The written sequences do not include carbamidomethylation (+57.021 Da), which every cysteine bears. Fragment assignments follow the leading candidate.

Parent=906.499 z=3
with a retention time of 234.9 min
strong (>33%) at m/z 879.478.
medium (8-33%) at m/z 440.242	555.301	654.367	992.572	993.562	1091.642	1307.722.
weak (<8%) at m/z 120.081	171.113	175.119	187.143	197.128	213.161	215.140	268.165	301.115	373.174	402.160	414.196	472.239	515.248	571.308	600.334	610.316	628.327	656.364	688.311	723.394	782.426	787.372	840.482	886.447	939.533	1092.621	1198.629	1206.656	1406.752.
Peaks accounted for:
175.119: y1+
555.301: y5+
654.367: y6+
782.426: y8+
879.478: y9+
440.242: y9++
992.572: y10+
1091.642: y11+
1206.656: y12+
1307.722: y13+
1406.752: y14+
215.140: b2+
515.248: b5+
939.533: b9+
1198.629: b12+
197.128: b2-H2O+
268.165: b3-H2O+
187.143: a2+
171.113: internal-AV
213.161: internal-VL
301.115: internal-AND
373.174: internal-ISGD
402.160: internal-TAND
Likeliest peptide: LTANDVLVISGDLVTDVLPGAVAATHR
P(correct): 95%
Chemical formula: C119H201N33O39; Monoisotopic mass: 2716.4759 Da; Explained intensity: 79%; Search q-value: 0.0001; Neutral mass: 2716.475 Da; Order not shown by the fragments: L1-T2, A3-D5, V6-I9, S10-D12, G20-A21, A23-H26

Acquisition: Proteins were cut into peptides with trypsin. The data come from Q Exactive.